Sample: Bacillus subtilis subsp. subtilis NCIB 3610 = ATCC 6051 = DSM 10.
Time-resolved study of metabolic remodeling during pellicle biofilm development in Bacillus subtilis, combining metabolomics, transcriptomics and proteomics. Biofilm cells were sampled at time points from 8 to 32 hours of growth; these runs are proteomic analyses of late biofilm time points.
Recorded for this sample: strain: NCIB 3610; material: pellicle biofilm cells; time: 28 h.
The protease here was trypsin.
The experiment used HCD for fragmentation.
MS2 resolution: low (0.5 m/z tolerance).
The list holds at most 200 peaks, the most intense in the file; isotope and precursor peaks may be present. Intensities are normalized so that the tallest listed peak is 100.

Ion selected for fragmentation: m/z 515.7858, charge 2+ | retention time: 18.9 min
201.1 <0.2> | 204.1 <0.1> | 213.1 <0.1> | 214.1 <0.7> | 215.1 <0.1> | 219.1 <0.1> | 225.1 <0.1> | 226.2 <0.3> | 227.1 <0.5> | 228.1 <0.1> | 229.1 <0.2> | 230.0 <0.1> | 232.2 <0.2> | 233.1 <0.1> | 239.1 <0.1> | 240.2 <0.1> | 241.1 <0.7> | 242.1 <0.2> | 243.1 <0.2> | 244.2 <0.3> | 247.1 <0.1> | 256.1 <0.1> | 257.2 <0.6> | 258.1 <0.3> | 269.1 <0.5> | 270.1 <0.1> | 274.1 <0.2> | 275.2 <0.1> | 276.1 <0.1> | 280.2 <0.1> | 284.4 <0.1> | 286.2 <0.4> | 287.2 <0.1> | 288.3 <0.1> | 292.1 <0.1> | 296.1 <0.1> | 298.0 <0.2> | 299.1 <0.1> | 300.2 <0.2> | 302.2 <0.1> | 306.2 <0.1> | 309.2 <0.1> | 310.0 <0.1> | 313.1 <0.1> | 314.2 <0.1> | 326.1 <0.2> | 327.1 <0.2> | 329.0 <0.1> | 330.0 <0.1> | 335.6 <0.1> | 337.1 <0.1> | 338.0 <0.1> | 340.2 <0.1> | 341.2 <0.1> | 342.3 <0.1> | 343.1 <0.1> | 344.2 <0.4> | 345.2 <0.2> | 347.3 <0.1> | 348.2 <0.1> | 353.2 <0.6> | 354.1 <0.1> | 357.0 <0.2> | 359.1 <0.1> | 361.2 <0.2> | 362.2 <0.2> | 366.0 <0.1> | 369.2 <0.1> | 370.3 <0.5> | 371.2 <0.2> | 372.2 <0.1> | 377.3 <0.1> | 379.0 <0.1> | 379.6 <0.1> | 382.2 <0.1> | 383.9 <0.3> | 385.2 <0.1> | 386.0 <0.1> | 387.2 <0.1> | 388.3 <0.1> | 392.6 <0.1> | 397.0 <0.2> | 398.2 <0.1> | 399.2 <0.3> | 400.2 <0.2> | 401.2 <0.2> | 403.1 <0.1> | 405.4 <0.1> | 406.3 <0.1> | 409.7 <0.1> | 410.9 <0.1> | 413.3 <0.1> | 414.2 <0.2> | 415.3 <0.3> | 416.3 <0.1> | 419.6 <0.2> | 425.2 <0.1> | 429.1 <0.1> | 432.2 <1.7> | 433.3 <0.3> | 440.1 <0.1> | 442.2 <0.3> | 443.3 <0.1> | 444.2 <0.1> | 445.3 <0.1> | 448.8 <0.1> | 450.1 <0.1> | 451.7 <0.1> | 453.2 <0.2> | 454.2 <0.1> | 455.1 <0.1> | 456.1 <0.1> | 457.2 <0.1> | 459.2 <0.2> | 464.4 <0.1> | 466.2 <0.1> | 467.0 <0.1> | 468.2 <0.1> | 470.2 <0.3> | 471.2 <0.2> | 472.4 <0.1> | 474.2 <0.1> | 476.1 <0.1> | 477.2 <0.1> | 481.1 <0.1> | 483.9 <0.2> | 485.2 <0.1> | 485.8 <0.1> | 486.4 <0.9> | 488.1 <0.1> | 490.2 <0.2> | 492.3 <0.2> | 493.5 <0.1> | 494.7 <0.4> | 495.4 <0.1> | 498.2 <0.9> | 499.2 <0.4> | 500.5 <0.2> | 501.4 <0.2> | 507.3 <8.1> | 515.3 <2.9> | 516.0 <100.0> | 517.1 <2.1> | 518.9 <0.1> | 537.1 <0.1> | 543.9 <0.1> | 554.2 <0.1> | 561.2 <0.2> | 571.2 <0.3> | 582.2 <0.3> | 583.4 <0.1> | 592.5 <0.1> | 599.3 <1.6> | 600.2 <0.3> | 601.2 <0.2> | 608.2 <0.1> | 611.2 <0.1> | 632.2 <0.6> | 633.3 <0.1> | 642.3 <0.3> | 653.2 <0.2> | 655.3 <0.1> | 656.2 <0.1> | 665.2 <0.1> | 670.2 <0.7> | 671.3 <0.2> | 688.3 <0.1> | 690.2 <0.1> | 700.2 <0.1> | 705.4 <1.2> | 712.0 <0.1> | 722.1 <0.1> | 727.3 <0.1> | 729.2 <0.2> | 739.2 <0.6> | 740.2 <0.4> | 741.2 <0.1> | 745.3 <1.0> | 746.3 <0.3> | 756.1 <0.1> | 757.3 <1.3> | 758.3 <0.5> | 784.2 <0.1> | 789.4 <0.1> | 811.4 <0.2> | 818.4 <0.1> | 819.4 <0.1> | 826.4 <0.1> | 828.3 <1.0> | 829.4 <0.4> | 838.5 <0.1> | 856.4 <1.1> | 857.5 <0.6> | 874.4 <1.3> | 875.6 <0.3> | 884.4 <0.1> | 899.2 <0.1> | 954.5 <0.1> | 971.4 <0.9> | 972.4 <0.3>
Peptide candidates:
1. REIAEASVR: 99%
Mods: none
Backbone bonds with an ion: 8 of 8
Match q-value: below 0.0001
Protein match: Histidinol dehydrogenase (hisD, O34651)
Taxon: Bacillus subtilis
Explained peaks: 274.1 (y2); 432.2 (y4); 561.2 (y5); 632.2 (y6); 745.3 (y7); 874.4 (y8); 286.2 (b2); 399.2 (b3); 470.2 (b4); 599.3 (b5); 670.2 (b6); 757.3 (b7); 856.4 (b8); 414.2 (y4-H2O); 269.1 (b2-NH3); 453.2 (b4-NH3); 582.2 (b5-NH3); 739.2 (b7-H2O); 828.3 (a8); 433.3 (y4 iso1); 600.2 (b5 iso1); 633.3 (y6 iso1); 671.3 (b6 iso1); 746.3 (y7 iso1); 758.3 (b7 iso1); 857.5 (b8 iso1); 875.6 (y8 iso1)